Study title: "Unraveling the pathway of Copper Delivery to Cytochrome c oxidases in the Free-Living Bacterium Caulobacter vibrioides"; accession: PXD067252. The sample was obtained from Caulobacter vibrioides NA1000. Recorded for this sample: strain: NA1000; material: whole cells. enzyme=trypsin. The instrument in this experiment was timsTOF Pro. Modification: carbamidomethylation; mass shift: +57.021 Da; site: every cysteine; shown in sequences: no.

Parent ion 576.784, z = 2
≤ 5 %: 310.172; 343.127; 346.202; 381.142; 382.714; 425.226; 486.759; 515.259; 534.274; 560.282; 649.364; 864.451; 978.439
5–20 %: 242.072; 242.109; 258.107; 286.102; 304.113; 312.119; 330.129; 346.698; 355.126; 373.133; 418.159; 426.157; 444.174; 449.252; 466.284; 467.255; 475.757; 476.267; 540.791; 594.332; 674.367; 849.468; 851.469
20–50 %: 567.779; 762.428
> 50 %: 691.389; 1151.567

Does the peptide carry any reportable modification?
No reportable modification.

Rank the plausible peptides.
SDTSAPQKYR [very strong, 99%]

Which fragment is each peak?
691.389 = y5, 762.428 = y6, 567.779 = precursor-H2O 2+, 373.133 = b4-H2O, 849.468 = y7, 594.332 = y4, 286.102 = b3-H2O, 444.174 = b5-H2O, 674.367 = y5-NH3, 304.113 = b3, 449.252 = y3-NH3, 466.284 = y3, 475.757 = y8 2+, 978.439 = b9, 346.202 = y5 2+, 425.226 = y7 2+